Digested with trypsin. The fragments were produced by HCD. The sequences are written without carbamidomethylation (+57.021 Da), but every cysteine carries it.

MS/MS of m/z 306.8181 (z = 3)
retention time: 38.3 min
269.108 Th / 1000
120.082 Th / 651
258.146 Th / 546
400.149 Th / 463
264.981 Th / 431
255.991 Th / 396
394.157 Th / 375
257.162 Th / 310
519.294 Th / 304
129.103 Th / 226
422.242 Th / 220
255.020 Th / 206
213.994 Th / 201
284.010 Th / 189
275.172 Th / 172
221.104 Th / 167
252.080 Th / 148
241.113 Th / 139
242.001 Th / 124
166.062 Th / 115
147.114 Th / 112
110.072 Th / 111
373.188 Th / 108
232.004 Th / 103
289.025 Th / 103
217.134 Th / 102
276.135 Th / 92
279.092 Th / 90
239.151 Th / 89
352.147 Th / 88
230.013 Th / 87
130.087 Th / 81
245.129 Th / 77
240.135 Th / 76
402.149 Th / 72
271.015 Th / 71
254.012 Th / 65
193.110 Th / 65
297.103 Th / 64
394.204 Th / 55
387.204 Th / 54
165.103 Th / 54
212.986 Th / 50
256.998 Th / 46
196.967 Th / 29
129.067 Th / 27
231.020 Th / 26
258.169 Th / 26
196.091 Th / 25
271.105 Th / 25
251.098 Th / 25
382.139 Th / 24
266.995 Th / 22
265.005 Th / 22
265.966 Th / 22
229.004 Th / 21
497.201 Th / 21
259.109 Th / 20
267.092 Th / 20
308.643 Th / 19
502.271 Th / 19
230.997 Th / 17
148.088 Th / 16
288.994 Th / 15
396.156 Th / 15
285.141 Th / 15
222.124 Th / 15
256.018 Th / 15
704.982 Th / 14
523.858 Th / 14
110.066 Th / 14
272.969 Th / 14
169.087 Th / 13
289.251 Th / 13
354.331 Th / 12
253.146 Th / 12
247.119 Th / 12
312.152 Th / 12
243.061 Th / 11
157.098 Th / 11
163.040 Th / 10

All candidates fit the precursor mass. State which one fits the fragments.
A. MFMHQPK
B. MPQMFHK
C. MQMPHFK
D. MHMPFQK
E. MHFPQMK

D, that is, MHMPFQK. Matched fragment ions of the b and y series: 2 for A, 2 for B, 2 for C, 8 for D and 3 for E.

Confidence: 99%
Matched peaks: 269.11 b2 | 120.08 Imm-F | 258.15 y2-17 | 400.15 b3 | 257.16 y2-18 | 519.29 y4 | 129.10 y1-18 | 422.24 y3 | 275.17 y2 | 241.11 a2 | 147.11 y1 | 110.07 Imm-H | 373.19 internal-PFQ | 217.13 internal-PF-28 | 276.14 internal-FQ | 130.09 y1-17 | 245.13 internal-PF | 394.20 y6^2 | 251.10 b2-18 | 382.14 b3-18 | 497.20 b4 | 502.27 y4-17